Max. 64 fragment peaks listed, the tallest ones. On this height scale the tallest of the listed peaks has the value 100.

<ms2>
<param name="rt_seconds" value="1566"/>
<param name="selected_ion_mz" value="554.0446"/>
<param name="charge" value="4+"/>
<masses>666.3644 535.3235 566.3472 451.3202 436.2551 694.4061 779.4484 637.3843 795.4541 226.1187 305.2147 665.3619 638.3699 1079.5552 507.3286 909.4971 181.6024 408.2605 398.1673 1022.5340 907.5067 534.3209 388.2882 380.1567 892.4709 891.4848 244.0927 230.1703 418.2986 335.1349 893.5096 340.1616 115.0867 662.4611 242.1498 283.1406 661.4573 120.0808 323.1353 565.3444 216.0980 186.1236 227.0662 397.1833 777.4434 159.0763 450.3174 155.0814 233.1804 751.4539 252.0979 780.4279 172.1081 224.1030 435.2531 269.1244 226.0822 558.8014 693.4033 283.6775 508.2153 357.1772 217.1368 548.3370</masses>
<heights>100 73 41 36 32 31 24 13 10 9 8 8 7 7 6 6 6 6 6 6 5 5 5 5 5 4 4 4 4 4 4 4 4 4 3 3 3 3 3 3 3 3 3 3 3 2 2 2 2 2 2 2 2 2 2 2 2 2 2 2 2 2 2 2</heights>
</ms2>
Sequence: [TMTpro]-MVMIQDGPQNTGADK[TMTpro], probability 99%
Modified residues: a TMTpro tag on the N-terminus and a TMTpro tag on K15
Elemental formula: C81[13C]14H159N21[15N]4O30S2
Calculated monoisotopic mass: 2212.1477 Da
Precursor mass error: +0.7 ppm
Matched intensity: 83%
Bond coverage: 13 of 14
Species: Mus musculus
Observed mass: 2212.149 Da
Stretches of unproven order: P8-Q9
Ion assignments:
m/z 155.0814: internal GP
m/z 159.0763: internal TG
m/z 216.0980: internal NT
m/z 226.1187: internal PQ
m/z 242.1498: internal IQ
m/z 244.0927: internal QD
m/z 283.1406: internal GPQ
m/z 283.6775: y2^2
m/z 305.2147: tag ion
m/z 340.1616: internal PQN
m/z 357.1772: internal IQD
m/z 397.1833: internal GPQN
m/z 398.1673: internal QDGP
m/z 408.2605: a1
m/z 436.2551: b1
m/z 451.3202: y1
m/z 507.3286: a2
m/z 535.3235: b2
m/z 548.3370: y2-H2O
m/z 558.8014: y8-H2O^2
m/z 566.3472: y2
m/z 637.3843: y3
m/z 638.3699: a3
m/z 666.3644: b3
m/z 694.4061: y4
m/z 751.4539: a4
m/z 777.4434: y5-H2O
m/z 779.4484: b4
m/z 795.4541: y5
m/z 891.4848: y6-H2O
m/z 892.4709: y6-NH3
m/z 907.5067: b5
m/z 909.4971: y6
m/z 1022.5340: b6
m/z 1079.5552: b7

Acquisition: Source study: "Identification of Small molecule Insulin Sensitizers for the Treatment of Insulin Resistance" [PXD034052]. This sample is of Mus musculus origin. Experimental condition: multiplex: pooled TMTpro-16plex channels of mixed experimental conditions. For digestion, trypsin was used. The fragmentation method was HCD, and the measurements were made on Orbitrap Eclipse.